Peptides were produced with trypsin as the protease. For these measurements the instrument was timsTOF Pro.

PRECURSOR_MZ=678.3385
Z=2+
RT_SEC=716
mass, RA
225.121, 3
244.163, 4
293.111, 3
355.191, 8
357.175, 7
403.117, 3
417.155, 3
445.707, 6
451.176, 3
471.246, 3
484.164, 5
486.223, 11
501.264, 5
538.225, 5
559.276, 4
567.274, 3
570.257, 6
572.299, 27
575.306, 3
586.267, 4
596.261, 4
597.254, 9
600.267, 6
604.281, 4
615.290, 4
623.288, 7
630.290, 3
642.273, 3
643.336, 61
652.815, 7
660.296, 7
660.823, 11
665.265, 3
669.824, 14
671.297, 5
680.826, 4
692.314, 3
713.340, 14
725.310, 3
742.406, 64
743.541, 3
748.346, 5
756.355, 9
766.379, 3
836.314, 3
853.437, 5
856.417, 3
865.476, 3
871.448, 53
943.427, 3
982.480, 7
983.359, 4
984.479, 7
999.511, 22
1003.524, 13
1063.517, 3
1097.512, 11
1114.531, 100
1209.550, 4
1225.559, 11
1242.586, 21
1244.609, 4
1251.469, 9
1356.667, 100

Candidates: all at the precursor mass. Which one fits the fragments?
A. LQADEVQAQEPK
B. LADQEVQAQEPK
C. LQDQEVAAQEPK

Option C, LQDQEVAAQEPK. The counts of b and y ions that match are 5 for A, 4 for B and 11 for C.

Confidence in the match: 99%
Fragment ions: b2-NH3 at 225.121 | y2 at 244.163 | y3-H2O at 355.191 | b3 at 357.175 | y4 at 501.264 | y5 at 572.299 | b5-H2O at 596.261 | b5-NH3 at 597.254 | y6 at 643.336 | p-NH3++ at 669.824 | b6 at 713.340 | y7 at 742.406 | y8-H2O at 853.437 | y8 at 871.448 | y9-NH3 at 982.480 | y9 at 999.511 | y10-NH3 at 1097.512 | y10 at 1114.531 | y11-NH3 at 1225.559 | y11 at 1242.586